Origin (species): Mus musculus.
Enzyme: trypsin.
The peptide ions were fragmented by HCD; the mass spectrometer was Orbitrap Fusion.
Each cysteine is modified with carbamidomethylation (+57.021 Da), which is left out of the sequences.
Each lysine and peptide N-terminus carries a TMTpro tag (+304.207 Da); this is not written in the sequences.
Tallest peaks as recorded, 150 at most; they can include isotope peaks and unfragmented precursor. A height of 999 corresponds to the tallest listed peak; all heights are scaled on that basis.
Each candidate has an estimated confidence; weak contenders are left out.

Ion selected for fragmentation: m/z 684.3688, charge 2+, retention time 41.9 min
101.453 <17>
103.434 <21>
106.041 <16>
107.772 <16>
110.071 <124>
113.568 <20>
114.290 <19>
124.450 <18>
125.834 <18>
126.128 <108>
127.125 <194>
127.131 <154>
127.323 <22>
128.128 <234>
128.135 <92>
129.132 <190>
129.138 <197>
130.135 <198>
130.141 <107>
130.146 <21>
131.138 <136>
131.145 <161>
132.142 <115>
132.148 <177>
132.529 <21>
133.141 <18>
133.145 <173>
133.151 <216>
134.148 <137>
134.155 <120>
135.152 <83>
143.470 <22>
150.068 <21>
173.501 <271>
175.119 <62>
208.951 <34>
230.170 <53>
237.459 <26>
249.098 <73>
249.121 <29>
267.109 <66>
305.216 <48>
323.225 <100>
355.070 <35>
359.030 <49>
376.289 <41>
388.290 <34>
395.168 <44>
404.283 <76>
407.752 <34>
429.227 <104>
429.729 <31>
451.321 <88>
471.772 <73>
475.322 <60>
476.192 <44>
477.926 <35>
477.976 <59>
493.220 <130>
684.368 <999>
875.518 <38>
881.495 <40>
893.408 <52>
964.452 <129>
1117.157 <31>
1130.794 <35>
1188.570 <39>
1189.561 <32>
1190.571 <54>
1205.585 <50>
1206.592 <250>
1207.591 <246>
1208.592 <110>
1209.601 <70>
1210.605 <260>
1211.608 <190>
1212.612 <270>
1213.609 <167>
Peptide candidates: {"VAVTAEACSR": 0.90}
Formula: C50[13C]7H99N15[15N]2O19S
Theoretical neutral mass: 1366.7199 Da
Precursor mass error: +2.3 ppm
Matched intensity: 57%
Bonds covered: 4 of 9
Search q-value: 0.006
From protein: TNF receptor-associated factor 2 (Traf2, P39429)
Location: 296-305
Order not shown by the fragments: V3-E6, A7-S9
Assignments: 175.119 -> y1+, 493.220 -> y4+, 893.408 -> y8+, 964.452 -> y9+, 404.283 -> b1+, 475.322 -> b2+, 875.518 -> b6+, 476.192 -> y4-NH3+, 376.289 -> a1+, 684.368 -> parent++, 305.216 -> tag ion, 126.128 -> reporter ion, 127.125 -> reporter ion, 127.131 -> reporter ion, 128.128 -> reporter ion, 128.135 -> reporter ion, 129.132 -> reporter ion, 129.138 -> reporter ion, 130.135 -> reporter ion, 130.141 -> reporter ion, 130.146 -> reporter ion, 131.138 -> reporter ion, 131.145 -> reporter ion, 132.142 -> reporter ion, 132.148 -> reporter ion, 133.141 -> reporter ion, 133.145 -> reporter ion, 133.151 -> reporter ion, 134.148 -> reporter ion, 134.155 -> reporter ion, 135.152 -> reporter ion